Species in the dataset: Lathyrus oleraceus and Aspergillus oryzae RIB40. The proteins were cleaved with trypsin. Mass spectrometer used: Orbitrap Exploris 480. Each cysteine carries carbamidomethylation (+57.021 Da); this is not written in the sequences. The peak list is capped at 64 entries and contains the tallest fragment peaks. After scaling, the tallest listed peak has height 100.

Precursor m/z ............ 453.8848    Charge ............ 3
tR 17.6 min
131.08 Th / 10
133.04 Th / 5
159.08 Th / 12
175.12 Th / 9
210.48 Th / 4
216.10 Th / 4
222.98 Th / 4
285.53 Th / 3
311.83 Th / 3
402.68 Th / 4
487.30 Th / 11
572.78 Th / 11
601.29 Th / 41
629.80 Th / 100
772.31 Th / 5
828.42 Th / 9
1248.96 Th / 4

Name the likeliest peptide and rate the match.
TGGCRPEDAQIR [99%]

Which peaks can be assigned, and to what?
y1 +R 175.12, y4 +AQI 487.30, y7 +PED 828.42, y9++ +CR 572.78, y10++ +G 601.29, y11++ +G 629.80, b2 +TG 159.08, b3 +G 216.10, a2 131.08, immonium C(cam) 133.04

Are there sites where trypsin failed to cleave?
No.

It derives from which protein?
DNA, SC111 (AO090701000859, Q2U7F6, Aspergillus oryzae), residues 27 to 38.